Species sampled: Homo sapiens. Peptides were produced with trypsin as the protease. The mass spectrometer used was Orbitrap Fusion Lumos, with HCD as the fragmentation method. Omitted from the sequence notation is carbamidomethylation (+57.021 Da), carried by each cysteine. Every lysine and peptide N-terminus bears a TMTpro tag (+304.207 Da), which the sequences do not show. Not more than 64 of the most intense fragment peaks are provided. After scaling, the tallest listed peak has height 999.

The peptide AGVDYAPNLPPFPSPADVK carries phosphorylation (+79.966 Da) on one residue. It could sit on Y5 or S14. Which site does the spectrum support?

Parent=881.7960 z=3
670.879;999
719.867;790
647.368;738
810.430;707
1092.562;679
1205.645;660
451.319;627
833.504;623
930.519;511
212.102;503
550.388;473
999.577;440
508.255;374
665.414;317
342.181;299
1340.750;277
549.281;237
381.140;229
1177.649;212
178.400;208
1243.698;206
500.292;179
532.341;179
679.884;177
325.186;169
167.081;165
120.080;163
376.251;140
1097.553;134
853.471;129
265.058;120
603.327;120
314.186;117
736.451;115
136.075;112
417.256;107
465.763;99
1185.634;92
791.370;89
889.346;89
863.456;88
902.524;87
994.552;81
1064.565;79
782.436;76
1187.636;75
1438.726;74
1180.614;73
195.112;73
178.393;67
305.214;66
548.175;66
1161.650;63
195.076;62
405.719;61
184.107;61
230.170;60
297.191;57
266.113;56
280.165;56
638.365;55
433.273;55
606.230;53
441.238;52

The modification is assigned to S14: AGVDYAPNLPPFPS[Phospho]PADVK. The site that agrees with y10²⁺ at 719.867, b5 at 810.430 and b8 at 1092.562 is S14 and not Y5.

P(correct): 99%
Identified fragments: 670.88 = y10-H3PO4²⁺, 719.87 = y10²⁺, 647.37 = b4, 810.43 = b5, 1092.56 = b8, 1205.65 = b9, 451.32 = y1, 833.50 = y5, 212.10 = int(PN), 550.39 = y2, 999.58 = y7-H3PO4, 665.41 = y3, 342.18 = int(PPF), 1340.75 = y10-H3PO4, 549.28 = y7²⁺, 1177.65 = a9, 1243.70 = y9-H3PO4, 500.29 = y7-H3PO4²⁺, 532.34 = b3, 325.19 = int(PNL), 120.08 = F immonium, 376.25 = b1, 1097.55 = y7, 265.06 = int(PS[Phospho]), 736.45 = y4, 136.08 = Y immonium, 417.26 = y5²⁺, 863.46 = b6-H2O, 902.52 = y6-H3PO4, 1064.57 = a8, 782.44 = a5, 1187.64 = b9-H2O, 1438.73 = y10, 195.11 = int(PP), 305.21 = cleaved tag, 548.18 = int(PS[Phospho]PAD), 184.11 = int(PN-CO), 433.27 = b2, 606.23 = int(PPFPS[Phospho])